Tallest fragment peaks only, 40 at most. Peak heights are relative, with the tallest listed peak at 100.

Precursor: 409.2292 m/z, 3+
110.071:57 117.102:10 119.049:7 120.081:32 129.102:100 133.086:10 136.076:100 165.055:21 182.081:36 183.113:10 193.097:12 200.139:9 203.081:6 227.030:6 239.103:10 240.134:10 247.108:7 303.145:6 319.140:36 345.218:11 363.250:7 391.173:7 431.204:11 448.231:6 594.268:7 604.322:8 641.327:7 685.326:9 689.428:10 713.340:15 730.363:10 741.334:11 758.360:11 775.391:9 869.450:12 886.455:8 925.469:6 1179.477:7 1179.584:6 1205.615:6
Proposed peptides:
1) KQVKYFIHY - highly likely, 90%
Molecular formula: C61H88N14O13 | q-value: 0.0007 | From protein: Mortality factor 4-like protein 1 (MORF4L1, Q9UBU8) | Location: 38-46
Ion assignments: 136.076: immonium Y, 110.071: immonium H, 319.140: y2, 182.081: y1, 120.081: b2-H2O++, 240.134: b2-NH3

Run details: This sample is of Homo sapiens origin. Proteolytic digestion was not part of the sample preparation. Measurements were performed with orbitrap as the instrument.